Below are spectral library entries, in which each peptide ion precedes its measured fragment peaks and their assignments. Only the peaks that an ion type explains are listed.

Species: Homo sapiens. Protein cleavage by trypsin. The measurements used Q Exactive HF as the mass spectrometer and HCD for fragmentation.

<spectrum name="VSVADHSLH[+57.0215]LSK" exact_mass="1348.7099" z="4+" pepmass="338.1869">
<masses>110.072 129.102 130.087 147.113 159.113 187.108 234.146 347.228 355.521 395.204 430.739 439.746 497.256 523.774 532.779 541.310 741.429</masses>
<heights>33 31 13 24 100 21 13 10 6 8 9 24 12 14 37 7 17</heights>
<label>"immonium H" "y1-H2O" "y1-NH3" "y1" "a2" "b2" "y2" "y3" "y9+++" "internal-SLH[+57.0215]" "y7-H2O++" "y7++" "y8++" "y9-H2O++" "y9++" "y4" "y6"</label>
</spectrum>
Estimated probability: 90%

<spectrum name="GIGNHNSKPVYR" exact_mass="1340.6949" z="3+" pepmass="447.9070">
<masses>110.072 136.076 143.118 171.113 175.119 267.656 309.130 338.183 423.173 437.249 500.771 534.305 577.789 586.303 749.435 863.476</masses>
<heights>24 14 100 15 28 15 7 5 5 6 15 53 19 33 12 18</heights>
<label>"immonium H" "immonium Y" "a2" "b2" "y1" "y4++" "internal-GNH" "y2" "internal-GNHN" "y3" "y8++" "y4" "y10-NH3++" "y10++" "y6" "y7"</label>
</spectrum>
Estimated probability: 99%

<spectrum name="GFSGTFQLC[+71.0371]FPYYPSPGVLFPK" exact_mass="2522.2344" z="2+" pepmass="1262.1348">
<masses>226.155 244.166 254.151 276.135 367.236 389.219 391.236 416.196 432.189 438.235 450.198 486.312 504.318 514.305 579.256 597.265 608.272 707.312 708.306 725.323 757.463 820.401 821.390 838.412 844.509 941.548 994.448 1012.463 1104.607 1141.501 1159.522 1267.669 1346.712 1364.729 1511.798 1685.845 1798.942 1909.990 1927.018</masses>
<heights>5 21 4 7 4 3 11 3 5 5 4 3 7 9 10 4 4 8 4 6 32 10 4 10 4 70 6 5 20 5 4 7 4 100 35 34 18 4 4</heights>
<label>"y2-H2O" "y2" "internal-PGV" "internal-FQ" "internal-PGVL" "internal-FQL" "y3" "internal-QLC[+71.0371]" "b5-H2O" "internal-PSPGV" "b5" "y4-H2O" "y4" "internal-PGVLF" "b6-H2O" "b6" "internal-PYYPS" "b7-H2O" "b7-NH3" "b7" "y7" "b8-H2O" "b8-NH3" "b8" "y8" "y9" "b9-H2O" "b9" "y10" "b10-H2O" "b10" "y11" "y12-H2O" "y12" "y13" "y14" "y15" "y16-NH3" "y16"</label>
</spectrum>
Estimated probability: 90%